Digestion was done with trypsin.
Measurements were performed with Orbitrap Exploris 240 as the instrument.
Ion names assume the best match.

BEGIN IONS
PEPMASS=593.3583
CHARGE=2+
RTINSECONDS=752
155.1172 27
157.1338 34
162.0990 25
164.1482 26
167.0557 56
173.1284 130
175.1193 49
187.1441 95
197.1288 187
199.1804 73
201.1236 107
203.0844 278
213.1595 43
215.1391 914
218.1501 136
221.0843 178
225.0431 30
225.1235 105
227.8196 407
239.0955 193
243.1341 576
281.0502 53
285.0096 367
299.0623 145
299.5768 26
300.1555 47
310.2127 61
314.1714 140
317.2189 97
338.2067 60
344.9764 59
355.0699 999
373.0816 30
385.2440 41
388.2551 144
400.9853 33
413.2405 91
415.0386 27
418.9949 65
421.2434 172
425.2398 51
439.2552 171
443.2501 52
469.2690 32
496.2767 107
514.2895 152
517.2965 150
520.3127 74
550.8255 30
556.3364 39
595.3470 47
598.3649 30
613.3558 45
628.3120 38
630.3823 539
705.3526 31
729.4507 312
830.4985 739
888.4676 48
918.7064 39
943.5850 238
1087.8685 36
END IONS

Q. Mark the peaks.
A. y2 (218.1501) | y3 (317.2189) | y4 (388.2551) | y5 (517.2965) | y6 (630.3823) | y7 (729.4507) | y8 (830.4985) | y9 (943.5850) | b2 (243.1341) | b5 (556.3364) | y2-NH3 (201.1236) | y6-NH3 (613.3558) | b2-H2O (225.1235) | b3-H2O (338.2067) | b4-H2O (439.2552) | a2 (215.1391) | internal-VL (213.1595) | internal-EAV (300.1555) | internal-LEA (314.1714) | internal-VLEA (413.2405) | internal-TVLE (443.2501)

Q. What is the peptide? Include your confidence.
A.
- ELITVLEAVAK	99%

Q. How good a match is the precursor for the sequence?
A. The deviation from the calculated m/z of 593.3581 is +0.3 ppm.